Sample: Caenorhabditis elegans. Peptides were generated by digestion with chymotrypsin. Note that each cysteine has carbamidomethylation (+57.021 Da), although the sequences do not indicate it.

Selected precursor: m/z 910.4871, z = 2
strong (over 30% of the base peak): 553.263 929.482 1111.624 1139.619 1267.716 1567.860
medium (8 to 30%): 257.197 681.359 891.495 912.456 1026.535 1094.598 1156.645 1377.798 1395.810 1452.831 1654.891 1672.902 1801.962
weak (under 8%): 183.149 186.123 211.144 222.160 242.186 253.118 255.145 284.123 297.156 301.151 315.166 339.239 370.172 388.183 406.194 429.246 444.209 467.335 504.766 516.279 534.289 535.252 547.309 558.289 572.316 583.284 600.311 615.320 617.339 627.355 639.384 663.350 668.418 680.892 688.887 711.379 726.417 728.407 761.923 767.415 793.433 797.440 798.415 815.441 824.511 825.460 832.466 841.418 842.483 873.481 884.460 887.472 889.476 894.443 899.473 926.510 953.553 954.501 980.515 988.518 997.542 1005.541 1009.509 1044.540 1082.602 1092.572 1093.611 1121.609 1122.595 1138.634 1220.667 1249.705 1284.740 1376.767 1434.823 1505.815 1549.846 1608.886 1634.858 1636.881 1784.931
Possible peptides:
- GKEERKSNPIKKGDSF [99%]
Molecular formula: C78H130N24O26 | Calculated mass: 1818.9588 Da | Source protein: 32 kDa beta-galactoside-binding lectin (lec-1, P36573) | Position in protein: 80-95 | Species: Caenorhabditis elegans
Peak identities:
y2: 253.118
y5: 553.263
y6: 681.359
y8: 891.495
y9: 1005.541
y10: 1092.572
y11: 1220.667
y12: 1376.767
y12^2: 688.887
y13: 1505.815
y14: 1634.858
b2: 186.123
b3: 315.166
b4: 444.209
b5: 600.311
b6: 728.407
b7: 815.441
b8: 929.482
b9: 1026.535
b10: 1139.619
b11: 1267.716
b12: 1395.810
b13: 1452.831
b14: 1567.860
b15: 1654.891
y5-H2O: 535.252
y6-H2O: 663.350
y8-H2O: 873.481
y9-NH3: 988.518
b3-H2O: 297.156
b5-NH3: 583.284
b6-NH3: 711.379
b7-NH3: 798.415
b8-NH3: 912.456
b9-NH3: 1009.509
b9-H2O^2: 504.766
b10-H2O: 1121.609
b10-NH3: 1122.595
b11-H2O: 1249.705
b12-H2O: 1377.798
b13-H2O: 1434.823
b14-H2O: 1549.846
b15-H2O: 1636.881
a5: 572.316
a10: 1111.624
internal PI-CO: 183.149
internal PI: 211.144
internal IK: 242.186
internal KK: 257.197
internal KGD: 301.151
internal PIK: 339.239
internal KGDS: 388.183
internal KKGD: 429.246
internal PIKK: 467.335
internal PIKKGD: 639.384